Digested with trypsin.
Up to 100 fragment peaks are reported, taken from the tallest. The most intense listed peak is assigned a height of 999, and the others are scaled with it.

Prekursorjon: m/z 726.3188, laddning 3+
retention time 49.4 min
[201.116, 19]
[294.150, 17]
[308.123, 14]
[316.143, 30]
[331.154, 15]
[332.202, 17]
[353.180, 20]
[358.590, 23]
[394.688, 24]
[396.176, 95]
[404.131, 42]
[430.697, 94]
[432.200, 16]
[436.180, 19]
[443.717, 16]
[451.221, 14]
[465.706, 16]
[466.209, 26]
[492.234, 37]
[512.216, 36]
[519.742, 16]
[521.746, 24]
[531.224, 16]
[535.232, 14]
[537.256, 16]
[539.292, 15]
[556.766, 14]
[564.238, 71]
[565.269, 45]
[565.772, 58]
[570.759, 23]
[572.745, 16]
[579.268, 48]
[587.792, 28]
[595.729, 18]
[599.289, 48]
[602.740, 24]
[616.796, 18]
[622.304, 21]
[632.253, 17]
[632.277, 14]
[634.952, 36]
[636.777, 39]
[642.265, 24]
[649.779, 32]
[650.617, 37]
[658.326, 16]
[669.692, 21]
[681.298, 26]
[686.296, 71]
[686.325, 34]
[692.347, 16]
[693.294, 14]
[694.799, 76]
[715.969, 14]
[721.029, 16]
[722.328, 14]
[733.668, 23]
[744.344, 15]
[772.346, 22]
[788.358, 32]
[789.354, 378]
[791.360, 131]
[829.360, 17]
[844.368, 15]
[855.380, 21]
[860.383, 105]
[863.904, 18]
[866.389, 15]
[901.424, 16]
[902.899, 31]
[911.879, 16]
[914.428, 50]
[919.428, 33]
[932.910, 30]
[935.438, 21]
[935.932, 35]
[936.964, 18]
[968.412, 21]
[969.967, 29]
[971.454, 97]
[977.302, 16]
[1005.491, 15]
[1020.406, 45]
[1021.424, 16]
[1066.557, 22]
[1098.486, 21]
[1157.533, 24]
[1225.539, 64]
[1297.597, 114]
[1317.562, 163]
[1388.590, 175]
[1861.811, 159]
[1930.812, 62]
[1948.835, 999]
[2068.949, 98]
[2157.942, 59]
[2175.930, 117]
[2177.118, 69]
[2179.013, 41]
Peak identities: y8++ 430.697 | y5+ 564.238 | b11++ 579.268 | y11++ 632.277 | b13++ 694.799 | y7+ 789.354 | y15++ 829.360 | y8+ 860.383 | y16++ 902.899 | b9+ 914.428 | b10+ 971.454 | y9+ 1020.406 | b11+ 1157.533 | b12+ 1317.562 | b13+ 1388.590 | y17+ 1861.811 | y18-H2O+ 1930.812 | y18+ 1948.835
Best candidate: DISGFTHGVGWC[Carbamidomethyl]APQQ[Deamidated]GAC[Carbamidomethyl]K
Confidence: 0.35
Could also be: something unlisted (prob. 0.65)
Observed mass: 2175.935 Da